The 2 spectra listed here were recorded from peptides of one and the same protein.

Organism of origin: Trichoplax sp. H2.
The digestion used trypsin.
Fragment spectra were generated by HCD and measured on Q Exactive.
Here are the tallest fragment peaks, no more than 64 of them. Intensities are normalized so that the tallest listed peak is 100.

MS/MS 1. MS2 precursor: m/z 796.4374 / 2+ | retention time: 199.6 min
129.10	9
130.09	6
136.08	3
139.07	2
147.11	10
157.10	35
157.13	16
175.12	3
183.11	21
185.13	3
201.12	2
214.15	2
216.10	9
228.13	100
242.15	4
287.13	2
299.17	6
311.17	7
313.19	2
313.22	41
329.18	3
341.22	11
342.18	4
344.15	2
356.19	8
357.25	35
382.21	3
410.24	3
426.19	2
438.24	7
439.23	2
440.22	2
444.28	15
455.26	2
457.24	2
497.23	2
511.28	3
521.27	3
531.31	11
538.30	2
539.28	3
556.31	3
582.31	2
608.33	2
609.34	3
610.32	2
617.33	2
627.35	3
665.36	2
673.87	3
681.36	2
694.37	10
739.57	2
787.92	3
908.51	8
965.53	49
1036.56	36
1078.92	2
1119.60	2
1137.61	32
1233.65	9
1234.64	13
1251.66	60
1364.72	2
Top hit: VGAINTAGITYSSPLK
Certainty: secure
Competing matches: -
Fragment ions: 147.11 -> y1, 357.25 -> y3, 444.28 -> y4, 531.31 -> y5, 694.37 -> y6, 908.51 -> y8, 965.53 -> y9, 1036.56 -> y10, 1137.61 -> y11, 1251.66 -> y12, 157.10 -> b2, 228.13 -> b3, 341.22 -> b4, 455.26 -> b5, 556.31 -> b6, 627.35 -> b7, 130.09 -> y1-NH3, 1119.60 -> y11-H2O, 1233.65 -> y12-H2O, 1234.64 -> y12-NH3, 617.33 -> y12-H2O++, 673.87 -> y13-H2O++, 438.24 -> b5-NH3, 539.28 -> b6-NH3, 609.34 -> b7-H2O, 610.32 -> b7-NH3, 129.10 -> a2, 313.22 -> a4, 787.92 -> p-NH3++, 157.13 -> int AI-CO, 185.13 -> int AI, 216.10 -> int NT, 242.15 -> int GAI, 287.13 -> int NTA, 299.17 -> int AIN, 311.17 -> int INT-H2O, 329.18 -> int INT, 344.15 -> int NTAG, 356.19 -> int GAIN, 136.08 -> immonium Y

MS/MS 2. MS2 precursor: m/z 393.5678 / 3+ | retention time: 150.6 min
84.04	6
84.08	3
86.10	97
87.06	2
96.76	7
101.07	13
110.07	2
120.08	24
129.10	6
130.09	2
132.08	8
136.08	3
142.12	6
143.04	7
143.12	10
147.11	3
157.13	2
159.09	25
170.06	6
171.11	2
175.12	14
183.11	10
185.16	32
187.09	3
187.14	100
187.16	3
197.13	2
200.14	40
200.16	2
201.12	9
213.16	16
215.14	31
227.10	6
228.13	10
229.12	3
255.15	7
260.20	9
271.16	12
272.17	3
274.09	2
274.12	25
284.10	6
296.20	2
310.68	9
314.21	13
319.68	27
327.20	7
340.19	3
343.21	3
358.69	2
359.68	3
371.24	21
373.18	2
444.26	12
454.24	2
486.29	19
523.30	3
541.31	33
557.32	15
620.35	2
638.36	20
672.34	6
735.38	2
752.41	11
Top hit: TIVINPPTAPR
Certainty: secure
Competing matches: -
Fragment ions: 175.12 -> y1, 272.17 -> y2, 343.21 -> y3, 444.26 -> y4, 541.31 -> y5, 271.16 -> y5++, 638.36 -> y6, 319.68 -> y6++, 752.41 -> y7, 215.14 -> b2, 314.21 -> b3, 255.15 -> y2-NH3, 523.30 -> y5-H2O, 620.35 -> y6-H2O, 310.68 -> y6-H2O++, 735.38 -> y7-NH3, 197.13 -> b2-H2O, 296.20 -> b3-H2O, 187.14 -> a2, 185.16 -> int IV-CO, 200.14 -> int IN-CO, 213.16 -> int IV, 228.13 -> int IN, 327.20 -> int VIN, 86.10 -> immonium L/I, 87.06 -> immonium N

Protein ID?
Uncharacterized protein (TRIADDRAFT_63461, B3RIV0, Trichoplax adhaerens).

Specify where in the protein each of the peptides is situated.
TIVINPPTAPR (553-563), VGAINTAGITYSSPLK (636-651).

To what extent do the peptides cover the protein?
27 of the 718 residues, or 4%.